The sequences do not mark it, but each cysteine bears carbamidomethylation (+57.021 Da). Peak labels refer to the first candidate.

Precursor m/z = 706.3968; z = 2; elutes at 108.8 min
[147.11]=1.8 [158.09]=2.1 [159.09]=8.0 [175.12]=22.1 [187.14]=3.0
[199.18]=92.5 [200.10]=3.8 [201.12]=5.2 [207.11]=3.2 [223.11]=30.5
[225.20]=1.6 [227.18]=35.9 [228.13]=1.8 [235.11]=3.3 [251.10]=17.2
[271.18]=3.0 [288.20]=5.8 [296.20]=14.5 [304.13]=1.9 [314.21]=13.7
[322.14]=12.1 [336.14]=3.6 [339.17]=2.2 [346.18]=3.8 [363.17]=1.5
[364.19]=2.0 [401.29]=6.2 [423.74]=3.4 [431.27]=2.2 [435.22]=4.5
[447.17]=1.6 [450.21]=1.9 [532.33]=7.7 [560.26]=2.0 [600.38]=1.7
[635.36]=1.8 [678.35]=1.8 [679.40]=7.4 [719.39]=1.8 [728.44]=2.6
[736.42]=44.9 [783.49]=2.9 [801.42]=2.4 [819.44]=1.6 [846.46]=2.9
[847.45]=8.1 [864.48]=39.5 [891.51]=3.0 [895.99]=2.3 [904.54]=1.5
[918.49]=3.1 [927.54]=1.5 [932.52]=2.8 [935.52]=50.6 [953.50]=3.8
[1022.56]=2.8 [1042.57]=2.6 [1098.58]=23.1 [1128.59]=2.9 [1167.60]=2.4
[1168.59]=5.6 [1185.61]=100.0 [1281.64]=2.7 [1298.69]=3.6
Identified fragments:
| m/z | ion |
|---|---|
| 175.12 | y1 +R |
| 288.20 | y2 +L |
| 401.29 | y3 +L |
| 532.33 | y4 +M |
| 679.40 | y5 +F |
| 736.42 | y6 +G |
| 864.48 | y7 +Q |
| 935.52 | y8 +A |
| 1098.58 | y9 +Y |
| 1185.61 | y10 +S |
| 1298.69 | y11 +I |
| 227.18 | b2 +LI |
| 314.21 | b3 +S |
| 158.09 | y1-NH3 |
| 271.18 | y2-NH3 |
| 719.39 | y6-NH3 |
| 847.45 | y7-NH3 |
| 918.49 | y8-NH3 |
| 1167.60 | y10-H2O |
| 1168.59 | y10-NH3 |
| 296.20 | b3-H2O |
| 199.18 | a2 |
| 200.10 | internal AQ |
| 201.12 | internal IS |
| 207.11 | internal YA-CO |
| 223.11 | internal SY-CO |
| 235.11 | internal YA |
| 251.10 | internal SY |
| 304.13 | internal SYA-H2O |
| 322.14 | internal SYA |
| 336.14 | internal GFM |
| 346.18 | internal ISY-H2O |
| 363.17 | internal YAQ |
| 364.19 | internal ISY |
| 435.22 | internal ISYA |
Best candidate: LISYAQGFMLLR
Confidence: 90%
Mods: none; Molecular formula: C66H106N16O16S; Monoisotopic mass: 1410.7693 Da; Precursor error: +6.9 ppm; Explained intensity: 89%; Cleavages seen: 11 of 11; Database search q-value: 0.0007; Residues whose order the peaks leave open: none

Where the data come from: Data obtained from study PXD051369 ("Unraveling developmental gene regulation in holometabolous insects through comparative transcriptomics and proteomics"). Species sampled: Bombyx mori. The sample: material: whole animal; time: pupa, day 3 post-pupation; stage: pupa. Proteins were cut into peptides with trypsin. Instrument: Orbitrap Exploris 480; fragmentation: HCD.